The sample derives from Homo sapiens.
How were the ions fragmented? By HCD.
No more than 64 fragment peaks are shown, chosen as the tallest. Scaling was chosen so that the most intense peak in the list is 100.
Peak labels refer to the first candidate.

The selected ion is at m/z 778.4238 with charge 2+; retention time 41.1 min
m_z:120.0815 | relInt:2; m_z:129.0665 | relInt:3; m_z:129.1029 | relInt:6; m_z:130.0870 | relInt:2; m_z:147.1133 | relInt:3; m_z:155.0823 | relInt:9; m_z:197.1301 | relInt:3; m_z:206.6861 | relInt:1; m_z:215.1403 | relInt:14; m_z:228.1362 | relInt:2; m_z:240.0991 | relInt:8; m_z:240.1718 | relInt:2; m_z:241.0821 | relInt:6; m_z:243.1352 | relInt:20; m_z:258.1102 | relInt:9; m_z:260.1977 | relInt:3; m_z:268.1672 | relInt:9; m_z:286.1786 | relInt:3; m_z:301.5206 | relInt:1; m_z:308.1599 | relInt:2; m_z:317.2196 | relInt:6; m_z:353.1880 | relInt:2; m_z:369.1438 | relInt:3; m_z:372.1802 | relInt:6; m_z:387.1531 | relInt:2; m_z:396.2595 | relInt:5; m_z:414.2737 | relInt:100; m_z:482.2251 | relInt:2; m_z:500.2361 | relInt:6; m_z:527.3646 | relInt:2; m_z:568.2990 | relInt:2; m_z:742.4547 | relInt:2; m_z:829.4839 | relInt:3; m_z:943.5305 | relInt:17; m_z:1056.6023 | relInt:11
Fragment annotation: y1 +K = 147.11; y2 +L = 260.20; y3 +G = 317.22; y4 +P = 414.27; y5 +I = 527.36; y7 +NT = 742.45; y8 +S = 829.48; y9 +N = 943.53; y10 +I = 1056.60; b2 +LE = 243.14; b3 +E = 372.18; b4 +Q = 500.24; y1-18 = 129.10; y1-17 = 130.09; y4-18 = 396.26; b4-18 = 482.23; a2 = 215.14; int. PG = 155.08; int. IN = 228.14; int. EQ-18 = 240.10; int. EQ = 258.11; int. IPG = 268.17; int. EEQ-18 = 369.14; int. EEQ = 387.15
Plausible peptides:
1. LEEQINSNTIPGLK: 0.99
Modified residues: none
Chemical formula: C67H114N18O24
Monoisotopic mass: 1554.8253 Da
Intensity explained: 91%
Protein's organism: Homo sapiens
Measured neutral mass: 1554.833 Da
Order taken from the database: L1-E2, N8-T9